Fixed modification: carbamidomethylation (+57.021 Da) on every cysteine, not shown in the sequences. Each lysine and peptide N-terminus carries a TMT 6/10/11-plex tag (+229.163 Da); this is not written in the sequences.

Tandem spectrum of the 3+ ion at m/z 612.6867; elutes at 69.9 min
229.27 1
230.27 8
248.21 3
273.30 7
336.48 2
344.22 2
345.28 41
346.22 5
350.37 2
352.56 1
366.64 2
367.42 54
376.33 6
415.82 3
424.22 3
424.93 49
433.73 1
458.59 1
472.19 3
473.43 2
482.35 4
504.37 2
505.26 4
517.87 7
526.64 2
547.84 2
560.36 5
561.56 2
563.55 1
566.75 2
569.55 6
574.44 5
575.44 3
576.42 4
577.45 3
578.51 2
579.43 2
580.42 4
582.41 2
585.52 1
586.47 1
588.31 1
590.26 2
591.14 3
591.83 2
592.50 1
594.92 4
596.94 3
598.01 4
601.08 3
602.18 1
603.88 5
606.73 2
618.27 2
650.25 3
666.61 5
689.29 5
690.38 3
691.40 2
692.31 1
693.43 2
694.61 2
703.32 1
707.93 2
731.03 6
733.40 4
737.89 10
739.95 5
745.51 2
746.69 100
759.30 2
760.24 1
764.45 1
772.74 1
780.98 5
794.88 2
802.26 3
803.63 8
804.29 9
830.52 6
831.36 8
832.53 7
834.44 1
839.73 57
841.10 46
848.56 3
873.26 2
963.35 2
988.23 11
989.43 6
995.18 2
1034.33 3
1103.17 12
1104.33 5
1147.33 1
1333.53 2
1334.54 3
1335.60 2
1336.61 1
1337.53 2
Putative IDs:
1. N[Deamidated]CLALADDKK, probability 0.98
Elemental formula: C71[13C]12H141N16[15N]3O24S
Precursor mass error: -2.6 ppm
Intensity explained: 53%
Cleavages seen: 7 of 9
From protein: Core histone macro-H2A.1 (MACROH2A1, O75367)
Residues: 293-302
Organism: Homo sapiens
Order taken from the database: L3-A4, A6-D7
Explained peaks: 345.28 is b1 or b4²⁺, 367.42 is y2²⁺, 376.33 is y1, 424.93 is y3²⁺, 505.26 is b2, 517.87 is y5²⁺, 574.44 is y6²⁺, 666.61 is y8²⁺, 689.29 is b4, 690.38 is b4 iso1, 731.03 is b9²⁺, 733.40 is y2, 737.89 is y9-NH3²⁺ or y9-H2O²⁺, 746.69 is y9²⁺, 802.26 is b5, 830.52 is y3-H2O, 831.36 is y3-NH3, 848.56 is y3, 988.23 is b7, 989.43 is b7 iso1, 1103.17 is b8, 1104.33 is b8 iso1

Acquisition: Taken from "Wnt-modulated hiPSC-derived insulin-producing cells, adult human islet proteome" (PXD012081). This sample is of Homo sapiens origin. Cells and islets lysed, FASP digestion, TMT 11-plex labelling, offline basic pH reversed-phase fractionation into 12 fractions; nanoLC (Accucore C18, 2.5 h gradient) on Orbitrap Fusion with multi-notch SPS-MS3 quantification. Sample details: run type: fraction series; material: hiPSC-derived pancreatic endocrine cells and adult pancreatic islets (mixed in TMT pool); extract: basic pH reversed-phase peptide fraction. Peptides were produced with trypsin as the protease. The instrument in this experiment was Orbitrap Fusion; ions were fragmented by CID. Fragment tolerance: 0.5 m/z.